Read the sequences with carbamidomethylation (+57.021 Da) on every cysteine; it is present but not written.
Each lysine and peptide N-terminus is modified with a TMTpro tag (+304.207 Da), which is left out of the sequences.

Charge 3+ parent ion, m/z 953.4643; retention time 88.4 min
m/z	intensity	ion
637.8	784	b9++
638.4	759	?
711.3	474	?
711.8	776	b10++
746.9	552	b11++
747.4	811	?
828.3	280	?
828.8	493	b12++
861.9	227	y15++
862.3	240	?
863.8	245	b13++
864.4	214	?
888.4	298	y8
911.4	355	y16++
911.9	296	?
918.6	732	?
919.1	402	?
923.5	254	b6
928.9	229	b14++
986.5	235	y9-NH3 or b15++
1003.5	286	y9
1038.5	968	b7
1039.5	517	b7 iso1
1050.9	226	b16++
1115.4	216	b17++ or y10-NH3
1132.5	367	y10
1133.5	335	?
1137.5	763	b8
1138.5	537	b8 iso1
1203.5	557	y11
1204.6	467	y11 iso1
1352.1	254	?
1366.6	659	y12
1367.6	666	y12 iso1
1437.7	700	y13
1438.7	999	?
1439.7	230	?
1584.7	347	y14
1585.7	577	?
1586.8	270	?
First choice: GDIAFDDVHFAYAEDEEALTGIR - very high, 99%
Calculated mass: 2857.3731 Da
Mass error: -0.7 ppm
Protein: Transport ATP-binding protein CydD (KY5_2905c, A0A291Q8X1)
Organism: Streptomyces formicae
Observed mass: 2857.371 Da
Stretches of unproven order: G1-D6, E17-R23

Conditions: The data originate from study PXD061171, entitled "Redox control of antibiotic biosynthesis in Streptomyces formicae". Derived from Streptomyces formicae. Sample details: material: whole-cell biomass; medium: SFM agar; time: 5 days growth. enzyme=trypsin. Measured on Orbitrap Eclipse (CID). MS2 resolution: low (0.5 m/z tolerance).